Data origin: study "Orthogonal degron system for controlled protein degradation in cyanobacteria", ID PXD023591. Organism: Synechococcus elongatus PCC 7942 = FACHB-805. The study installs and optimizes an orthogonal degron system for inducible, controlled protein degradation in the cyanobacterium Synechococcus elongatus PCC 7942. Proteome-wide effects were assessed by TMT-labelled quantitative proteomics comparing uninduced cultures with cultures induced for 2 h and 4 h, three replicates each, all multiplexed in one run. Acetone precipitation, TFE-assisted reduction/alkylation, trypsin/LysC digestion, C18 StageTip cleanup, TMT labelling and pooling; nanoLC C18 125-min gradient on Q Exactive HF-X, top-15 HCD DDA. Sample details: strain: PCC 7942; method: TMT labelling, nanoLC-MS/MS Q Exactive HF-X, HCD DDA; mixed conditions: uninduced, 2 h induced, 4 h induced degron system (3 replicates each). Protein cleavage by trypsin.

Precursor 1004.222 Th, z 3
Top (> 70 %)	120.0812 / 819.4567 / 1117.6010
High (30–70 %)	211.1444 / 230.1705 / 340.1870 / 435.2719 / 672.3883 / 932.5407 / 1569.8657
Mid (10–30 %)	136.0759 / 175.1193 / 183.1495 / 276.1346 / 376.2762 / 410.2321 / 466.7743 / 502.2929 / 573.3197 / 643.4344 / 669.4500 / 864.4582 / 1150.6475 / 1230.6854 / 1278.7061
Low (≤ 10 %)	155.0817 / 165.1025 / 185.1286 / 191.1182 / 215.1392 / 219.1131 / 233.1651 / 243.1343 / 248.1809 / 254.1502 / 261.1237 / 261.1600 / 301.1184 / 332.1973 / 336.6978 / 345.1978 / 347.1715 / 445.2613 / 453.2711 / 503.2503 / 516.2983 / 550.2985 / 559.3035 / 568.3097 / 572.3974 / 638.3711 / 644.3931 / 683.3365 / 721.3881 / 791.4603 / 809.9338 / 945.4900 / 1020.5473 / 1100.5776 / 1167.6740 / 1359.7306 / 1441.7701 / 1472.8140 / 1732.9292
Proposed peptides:
1) (+229.16)-SQAGVFLAFQYPLEIPGVSNLDFLR: 90%
Elemental formula: C139[13C]4H217N32[15N]O38 | Monoisotopic mass: 3009.6167 Da | Source protein: Iron-regulated ABC transporter ATPase subunit SufC (Synpcc7942_1736, Q31MF3) | Protein's organism: Synechococcus elongatus | Neutral mass: 3009.644 Da | Residues the ladder does not order: S1-Q2, A8-F9, G17-V18, S19-N20, F23-L24
Peak identities: [(175.1193, "y1"), (435.2719, "y3"), (550.2985, "y4"), (332.1973, "y5 2+"), (864.4582, "y7"), (1020.5473, "y9"), (1117.6010, "y10"), (559.3035, "y10 2+"), (1230.6854, "y11"), (1359.7306, "y12"), (1472.8140, "y13"), (1569.8657, "y14"), (1732.9292, "y15"), (445.2613, "b2"), (516.2983, "b3"), (573.3197, "b4"), (672.3883, "b5"), (819.4567, "b6"), (932.5407, "b7"), (1150.6475, "b9"), (1278.7061, "b10"), (1441.7701, "b11"), (1100.5776, "y10-NH3"), (644.3931, "a5"), (791.4603, "a6"), (155.0817, "int PG"), (183.1495, "int PL-CO"), (185.1286, "int LA"), (191.1182, "int AF-CO"), (211.1444, "int PL"), (215.1392, "int LE-CO"), (219.1131, "int AF"), (233.1651, "int FL-CO"), (243.1343, "int LE"), (254.1502, "int PGV"), (261.1237, "int YP"), (261.1600, "int FL"), (276.1346, "int FQ"), (340.1870, "int PLE"), (347.1715, "int AFQ"), (453.2711, "int PLEI"), (503.2503, "int YPLE"), (568.3097, "int PGVSNL"), (120.0812, "Imm-F"), (136.0759, "Imm-Y"), (230.1705, "intact tag")]